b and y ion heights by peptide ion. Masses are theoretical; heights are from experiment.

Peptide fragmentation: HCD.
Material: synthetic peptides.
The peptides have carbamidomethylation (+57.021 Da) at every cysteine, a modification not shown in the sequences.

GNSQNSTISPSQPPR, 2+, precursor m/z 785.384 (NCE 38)
172.072/130 b2
175.119/278 y1
272.172/82 y2
369.224/659 y3
681.368/703 y6
768.400/999 y7
881.484/438 y8
982.532/360 y9
1069.564/459 y10
1183.607/351 y11

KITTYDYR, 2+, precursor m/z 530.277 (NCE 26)
175.119/31 y1
242.186/135 b2
338.182/999 y2
343.234/40 b3
409.688/5 y6 2+
444.282/14 b4
453.209/27 y3
466.230/4 y7 2+
607.345/7 b5
616.273/62 y4
717.320/131 y5
722.372/338 b6
818.368/856 y6
885.435/5 b7
931.452/298 y7

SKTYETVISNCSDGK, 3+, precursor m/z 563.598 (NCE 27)
147.113/278 y1
204.134/88 y2
216.134/86 b2
319.161/50 y3
340.637/41 y6 2+
384.153/51 y7 2+
405.206/41 b7 2+
406.193/88 y4
440.695/160 y8 2+
505.264/42 b9 2+
566.224/137 y5
609.288/58 b5
680.267/243 y6
710.336/317 b6
767.299/999 y7
771.841/32 b14 2+
809.404/539 b7
880.383/490 y8
922.488/78 b8

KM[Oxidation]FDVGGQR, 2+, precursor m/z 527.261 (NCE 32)
175.119/99 y1
276.138/84 b2
360.199/29 y3
417.220/278 y4
423.206/25 b3
463.213/25 y8 2+
516.289/539 y5
538.233/42 b4
631.316/315 y6
637.301/15 b5
778.384/999 y7
879.403/11 b8
925.420/322 y8

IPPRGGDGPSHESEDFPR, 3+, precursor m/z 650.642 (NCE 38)
175.119/588 y1
211.144/68 b2
272.172/336 y2
375.698/50 b8 2+
419.240/974 y3
508.725/93 y8 2+
534.267/190 y4
536.270/58 b11 2+
600.791/58 b12 2+
629.278/91 y11 2+
663.310/72 y5
693.368/527 b7
750.342/999 y6
766.342/97 b15 2+
870.390/352 y16 2+
879.384/731 y7
918.917/334 y17 2+
934.474/236 b10
1016.443/189 y8
1103.475/97 y9

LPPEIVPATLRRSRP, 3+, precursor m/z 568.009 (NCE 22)
116.071/20 y1
211.144/250 b2
527.317/8 y9 2+
576.852/21 y10 2+
633.394/30 y11 2+
697.915/34 y12 2+
746.441/999 y13 2+
746.445/999 b7
794.968/27 y14 2+

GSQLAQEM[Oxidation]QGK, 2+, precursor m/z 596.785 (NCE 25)
145.061/32 b2
147.113/57 y1
204.134/122 y2
273.119/481 b3
332.193/64 y3
368.668/17 y6 2+
386.203/276 b4
404.187/44 y7 2+
457.241/233 b5
460.729/24 y8 2+
479.228/120 y4
524.758/181 y9 2+
568.274/46 y10 2+
585.299/62 b6
608.271/258 y5
714.342/44 b7
736.329/491 y6
807.367/999 y7
861.377/26 b8
920.451/457 y8
989.436/58 b9
1046.457/29 b10
1048.509/30 y9

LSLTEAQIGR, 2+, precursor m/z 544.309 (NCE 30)
175.119/140 y1
201.123/496 b2
232.140/143 y2
345.224/140 y3
387.709/71 y7 2+
415.255/59 b4
444.251/90 y8 2+
473.283/205 y4
673.363/522 y6
774.410/999 y7
887.495/436 y8
974.527/348 y9

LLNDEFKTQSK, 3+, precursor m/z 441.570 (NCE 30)
147.113/123 y1
227.175/134 b2
234.145/243 y2
296.177/8 y5 2+
362.203/82 y3
369.711/100 y6 2+
434.232/87 y7 2+
463.251/505 y4
491.746/292 y8 2+
548.767/999 y9 2+
591.346/290 y5
605.309/744 y10 2+
738.414/404 y6
867.457/240 y7
982.484/279 y8
1096.527/69 y9

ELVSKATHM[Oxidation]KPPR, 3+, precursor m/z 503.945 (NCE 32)
175.119/114 y1
243.134/402 b2
272.172/45 y2
322.681/143 y5 2+
342.202/30 b3
369.224/622 y3
391.211/107 y6 2+
441.734/52 y7 2+
477.253/284 y8 2+
497.319/230 y4
541.300/222 y9 2+
584.816/999 y10 2+
634.351/801 y11 2+
644.355/139 y5
690.893/54 y12 2+
729.414/29 b7
781.414/56 y6
882.461/65 y7
953.499/48 y8